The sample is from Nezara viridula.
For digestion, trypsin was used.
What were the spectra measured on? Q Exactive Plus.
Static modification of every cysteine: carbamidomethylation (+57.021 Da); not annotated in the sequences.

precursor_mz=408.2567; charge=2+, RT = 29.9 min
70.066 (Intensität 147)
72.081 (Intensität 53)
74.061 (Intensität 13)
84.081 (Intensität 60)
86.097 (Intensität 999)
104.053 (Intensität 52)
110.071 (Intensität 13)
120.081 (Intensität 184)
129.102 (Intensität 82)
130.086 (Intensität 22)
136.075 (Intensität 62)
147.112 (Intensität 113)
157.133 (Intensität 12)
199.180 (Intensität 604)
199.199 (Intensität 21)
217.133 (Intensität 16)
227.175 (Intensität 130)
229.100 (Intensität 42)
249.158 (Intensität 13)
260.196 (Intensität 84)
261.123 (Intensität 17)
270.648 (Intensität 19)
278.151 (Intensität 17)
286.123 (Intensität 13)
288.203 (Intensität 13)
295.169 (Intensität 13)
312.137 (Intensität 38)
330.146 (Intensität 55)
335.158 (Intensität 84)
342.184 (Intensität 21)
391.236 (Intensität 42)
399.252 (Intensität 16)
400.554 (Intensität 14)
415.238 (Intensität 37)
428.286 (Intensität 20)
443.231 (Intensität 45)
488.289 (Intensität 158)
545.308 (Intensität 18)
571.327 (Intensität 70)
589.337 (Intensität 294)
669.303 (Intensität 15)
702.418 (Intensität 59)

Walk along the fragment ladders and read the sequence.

With a charge of 2+, the precursor at m/z 408.2567 amounts to 814.499 Da as a neutral molecule.

The y ions, taken from the C-terminus, build up from water plus a proton (19.018):
y1 147.112: +128.094 = K
y2 260.196: +113.084 = L/I
y3 391.236: +131.040 = M
y4 488.289: +97.053 = P
y5 589.337: +101.048 = T
y6 702.418: +113.081 = L/I
The gap from the last y ion to the whole peptide (MH+) is 113.09, which corresponds to L/I

LITPMLK is the matched peptide, and its calculated mass is 814.499 Da. The mass differences alone cannot distinguish L from I.

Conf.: firm
Ions assigned: 86.097 imm. L/I | 199.180 a2 | 589.337 y5 | 488.289 y4 | 70.066 imm. P | 227.175 b2 | 147.112 y1 | 260.196 y2 | 129.102 y1-H2O | 571.327 y5-H2O | 84.081 imm. K-NH3 | 702.418 y6 | 330.146 internal-TPM | 104.053 imm. M | 443.231 internal-ITPM | 229.100 internal-PM | 391.236 y3 | 312.137 internal-TPM-H2O | 130.086 y1-NH3 | 342.184 internal-PML | 399.252 precursor-H2O^2+ | 74.061 imm. T | 295.169 y5^2+